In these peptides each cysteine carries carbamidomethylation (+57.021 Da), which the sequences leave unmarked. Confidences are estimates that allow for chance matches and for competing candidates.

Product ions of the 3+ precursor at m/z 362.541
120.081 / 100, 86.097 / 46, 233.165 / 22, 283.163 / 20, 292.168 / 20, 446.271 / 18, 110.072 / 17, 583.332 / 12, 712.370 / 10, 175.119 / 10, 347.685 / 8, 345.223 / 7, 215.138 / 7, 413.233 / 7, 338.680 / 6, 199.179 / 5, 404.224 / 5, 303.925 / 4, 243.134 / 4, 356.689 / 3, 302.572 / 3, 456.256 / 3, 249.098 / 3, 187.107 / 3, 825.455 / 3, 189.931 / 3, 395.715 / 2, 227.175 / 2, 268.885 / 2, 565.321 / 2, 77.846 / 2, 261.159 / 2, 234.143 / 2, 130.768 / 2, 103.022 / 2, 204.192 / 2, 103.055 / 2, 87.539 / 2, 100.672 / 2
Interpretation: FILEHTGIR, probability 99%
Molecular formula: C50H80N14O13; Protein match: Fatty acid synthase subunit alpha (ASPBRDRAFT_205359, A0A1L9UUG5); Organism: Aspergillus brasiliensis; Neutral mass: 1084.601 Da
Explained peaks:
* 120.081 = Imm-F
* 86.097 = Imm-L/I
* 233.165 = a2
* 283.163 = y5-H2O++
* 292.168 = y5++
* 446.271 = y4
* 110.072 = Imm-H
* 583.332 = y5
* 712.370 = y6
* 175.119 = y1
* 347.685 = y6-H2O++
* 345.223 = y3
* 215.138 = int(LE-CO)
* 413.233 = y7++
* 199.179 = int(IL-CO)
* 404.224 = y7-H2O++
* 243.134 = int(LE)
* 356.689 = y6++
* 456.256 = b8++
* 825.455 = y7
* 227.175 = int(IL)
* 565.321 = y5-H2O
* 261.159 = b2

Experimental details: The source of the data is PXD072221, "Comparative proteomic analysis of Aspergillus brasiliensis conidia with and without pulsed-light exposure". The biological source of the sample is Aspergillus brasiliensis CBS 101740. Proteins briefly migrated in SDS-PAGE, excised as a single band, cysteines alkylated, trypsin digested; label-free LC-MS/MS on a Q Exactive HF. Sample details: strain: CBS 101740; material: conidia; treatment: untreated control; dose: 0 J/cm2. Proteins were proteolysed with trypsin. Spectra were acquired on Q Exactive HF.